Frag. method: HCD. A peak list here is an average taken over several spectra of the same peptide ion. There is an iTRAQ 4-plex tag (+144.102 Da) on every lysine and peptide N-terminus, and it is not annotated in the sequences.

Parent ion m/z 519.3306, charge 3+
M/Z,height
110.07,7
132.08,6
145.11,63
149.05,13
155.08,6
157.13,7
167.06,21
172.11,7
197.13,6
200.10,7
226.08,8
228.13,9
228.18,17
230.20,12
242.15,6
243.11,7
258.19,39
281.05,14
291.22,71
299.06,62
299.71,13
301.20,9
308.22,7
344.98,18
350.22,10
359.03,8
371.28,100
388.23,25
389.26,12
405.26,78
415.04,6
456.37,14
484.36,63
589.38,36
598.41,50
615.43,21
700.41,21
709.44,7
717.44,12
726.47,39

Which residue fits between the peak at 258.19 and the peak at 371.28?
Gap 113.09: leucine or isoleucine (L/I), residue mass 113.08.

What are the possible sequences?
LLINQIQALNK (99%)

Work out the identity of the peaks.
145.11 intact tag | 172.11 internal-QA-CO | 200.10 internal-QA | 228.13 internal-IN | 230.20 a1 | 242.15 internal-QI | 243.11 internal-NQ | 258.19 b1 | 291.22 y1 | 371.28 b2 | 388.23 y2-NH3 | 405.26 y2 | 456.37 a3 | 484.36 b3 | 589.38 y4 | 598.41 b4 | 700.41 y5-NH3 | 709.44 b5-NH3 | 717.44 y5 | 726.47 b5

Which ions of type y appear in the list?
y1, y2, y4 and y5.

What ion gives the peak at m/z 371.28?
m/z 371.28, ion b2, the first 2 residues (LL), charge 1+.

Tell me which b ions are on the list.
b1, b2, b3, b4 and b5.